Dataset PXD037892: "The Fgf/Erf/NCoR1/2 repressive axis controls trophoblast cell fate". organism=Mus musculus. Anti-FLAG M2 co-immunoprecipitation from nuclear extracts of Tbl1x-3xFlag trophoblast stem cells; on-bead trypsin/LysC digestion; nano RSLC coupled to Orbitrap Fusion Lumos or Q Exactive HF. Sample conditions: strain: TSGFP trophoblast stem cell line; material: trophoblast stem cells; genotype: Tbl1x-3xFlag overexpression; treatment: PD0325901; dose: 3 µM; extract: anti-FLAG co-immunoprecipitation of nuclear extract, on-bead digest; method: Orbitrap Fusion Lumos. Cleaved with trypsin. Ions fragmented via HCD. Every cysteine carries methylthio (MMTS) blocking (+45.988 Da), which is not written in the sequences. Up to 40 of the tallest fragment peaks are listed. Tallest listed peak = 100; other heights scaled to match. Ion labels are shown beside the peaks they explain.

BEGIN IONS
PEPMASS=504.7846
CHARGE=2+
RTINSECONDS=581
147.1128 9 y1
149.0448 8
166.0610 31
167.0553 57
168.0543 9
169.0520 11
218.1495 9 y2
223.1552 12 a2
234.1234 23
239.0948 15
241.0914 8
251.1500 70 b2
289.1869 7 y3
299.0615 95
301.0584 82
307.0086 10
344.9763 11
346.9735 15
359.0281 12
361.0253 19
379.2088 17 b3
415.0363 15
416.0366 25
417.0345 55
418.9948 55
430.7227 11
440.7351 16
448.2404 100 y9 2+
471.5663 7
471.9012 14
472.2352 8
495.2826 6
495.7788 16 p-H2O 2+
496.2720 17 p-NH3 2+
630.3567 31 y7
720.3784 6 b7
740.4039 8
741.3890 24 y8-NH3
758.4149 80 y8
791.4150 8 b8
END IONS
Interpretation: IHQAQAAAAK
Assignment confidence: very strong, 99%
Backbone bonds with an ion: 6 of 9
Protein: Nuclear factor related to kappa-B-binding protein (Nfrkb, Q6PIJ4)
Position in protein: 661-670
Taxon: Mus musculus
Precursor neutral mass: 1007.555 Da